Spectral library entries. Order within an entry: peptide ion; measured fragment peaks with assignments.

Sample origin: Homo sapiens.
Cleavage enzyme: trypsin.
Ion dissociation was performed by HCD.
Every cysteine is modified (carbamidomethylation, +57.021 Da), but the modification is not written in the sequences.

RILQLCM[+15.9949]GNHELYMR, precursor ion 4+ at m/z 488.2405
m=511.336 h=999 b4
m=383.277 h=844 b3
m=400.303 h=417
m=270.193 h=397 b2
m=711.350 h=377 y5
m=133.043 h=367 imm. C(cam)
m=582.307 h=366 y4
m=175.119 h=296 y1
m=631.774 h=294 y10-CH4SO++
m=583.758 h=273 y9++
m=469.223 h=266 y3
m=101.072 h=263 imm. Q
m=624.420 h=258 b5
m=110.072 h=256 imm. H
m=120.081 h=252
m=551.759 h=248 y9-CH4SO++
m=1019.474 h=243 y8
m=596.425 h=213 a5
m=848.410 h=213 y6
m=663.774 h=198 y10++
m=355.282 h=190 a3
m=623.261 h=187
m=424.708 h=187 y6++
m=483.341 h=184 a4
m=510.240 h=150 y8++
m=607.393 h=146 b5-NH3
m=306.159 h=140 y2
m=579.398 h=139
m=136.076 h=134 imm. Y
m=242.198 h=123 a2
m=543.245 h=101
m=655.262 h=97 y10-NH3++
m=197.129 h=93
m=157.109 h=92 y1-H2O
m=494.309 h=87 b4-NH3
m=131.118 h=86
m=501.726 h=84 y8-NH3++
m=116.017 h=82
m=216.080 h=80
m=153.066 h=72
Estimated confidence: 0.90

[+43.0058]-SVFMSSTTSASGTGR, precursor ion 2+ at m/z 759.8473
m=299.061 h=999
m=1011.464 h=984 y11
m=377.182 h=901 b3
m=129.102 h=827
m=230.113 h=783 b2
m=212.103 h=727 b2-H2O
m=700.362 h=712
m=120.081 h=536 imm. F
m=1142.513 h=529 y12
m=683.346 h=521
m=359.029 h=479
m=924.442 h=457 y10
m=167.055 h=405
m=239.094 h=349
m=175.118 h=347 y1
m=110.072 h=312
m=736.361 h=288 y8
m=699.388 h=279
m=136.076 h=277
m=301.061 h=259
m=416.038 h=246
m=223.056 h=224
m=147.113 h=220
m=390.209 h=161 y4
m=595.858 h=158
m=1289.587 h=126 y13
m=671.324 h=124
m=635.312 h=121 y7
m=225.043 h=118
m=223.079 h=118
m=837.407 h=116 y9
m=101.071 h=113
m=477.244 h=112 y5
m=155.082 h=111
m=1106.493 h=107
m=724.439 h=104
m=508.219 h=102 b4
m=227.103 h=102
m=226.119 h=92
m=430.088 h=91
Estimated confidence: 0.99